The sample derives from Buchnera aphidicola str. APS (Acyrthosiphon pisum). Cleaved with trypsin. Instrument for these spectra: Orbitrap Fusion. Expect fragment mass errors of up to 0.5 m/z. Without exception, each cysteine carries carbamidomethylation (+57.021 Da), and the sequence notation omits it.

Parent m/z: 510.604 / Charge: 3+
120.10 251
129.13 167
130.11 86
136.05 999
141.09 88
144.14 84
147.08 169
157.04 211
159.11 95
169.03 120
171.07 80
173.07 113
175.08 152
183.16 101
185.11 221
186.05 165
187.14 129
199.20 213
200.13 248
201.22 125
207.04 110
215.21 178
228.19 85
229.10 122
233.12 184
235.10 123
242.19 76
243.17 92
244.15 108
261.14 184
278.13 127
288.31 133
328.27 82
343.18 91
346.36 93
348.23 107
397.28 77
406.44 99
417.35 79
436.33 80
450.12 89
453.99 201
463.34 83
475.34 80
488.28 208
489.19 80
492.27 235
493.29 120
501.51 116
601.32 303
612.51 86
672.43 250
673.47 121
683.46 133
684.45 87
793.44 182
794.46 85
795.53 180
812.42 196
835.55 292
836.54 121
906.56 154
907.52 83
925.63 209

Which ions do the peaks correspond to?
mz,ion
129.13,y1-H2O
136.05,Imm-Y
147.08,y1
243.17,y2-H2O
244.15,y2-NH3
261.14,y2
278.13,b2
463.34,y8++
488.28,b4-H2O
489.19,b4-H2O M+1
612.51,y5
683.46,y6 or b12-H2O++
812.42,y7
925.63,y8

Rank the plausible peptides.
YNLDVLEATHLNK (0.99)